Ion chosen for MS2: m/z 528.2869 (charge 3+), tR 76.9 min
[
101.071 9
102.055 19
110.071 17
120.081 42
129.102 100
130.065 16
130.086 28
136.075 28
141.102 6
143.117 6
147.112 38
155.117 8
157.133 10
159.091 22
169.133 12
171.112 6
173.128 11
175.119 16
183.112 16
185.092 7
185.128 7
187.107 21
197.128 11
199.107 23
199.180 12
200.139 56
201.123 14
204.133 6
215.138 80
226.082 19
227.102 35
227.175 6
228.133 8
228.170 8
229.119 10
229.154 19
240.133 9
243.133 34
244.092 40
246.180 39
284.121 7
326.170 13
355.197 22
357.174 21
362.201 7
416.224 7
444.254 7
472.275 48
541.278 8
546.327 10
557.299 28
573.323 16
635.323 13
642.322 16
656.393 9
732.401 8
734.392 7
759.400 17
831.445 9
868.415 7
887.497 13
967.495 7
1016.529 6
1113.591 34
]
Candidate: LENIPEKWTPEVK
Confidence: 0.99
Could also be: -
Mass error: -0.9 ppm
Share of listed intensity explained: 52%
Bond coverage: 10 of 12
Order taken from the database: L1-E2, P10-E11
Annotated peaks: 147.11 y1+; 246.18 y2+; 472.28 y4+; 573.32 y5+; 759.40 y6+; 887.50 y7+; 444.25 y7++; 1016.53 y8+; 1113.59 y9+; 557.30 y9++; 243.13 b2+; 357.17 b3+; 129.10 y1-H2O+; 130.09 y1-NH3+; 228.17 y2-H2O+; 229.15 y2-NH3+; 215.14 a2+; 326.17 PEV internal; 355.20 PEK internal; 541.28 PEKW internal; 642.32 PEKWT internal; 102.06 imm(E); 159.09 imm(W)

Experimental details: Biological source: Homo sapiens. The sample: material: peripheral blood mononuclear cells; treatment: inflammatory stimulation plus dexamethasone; extract: cytoplasmic proteins. Fragmented using HCD.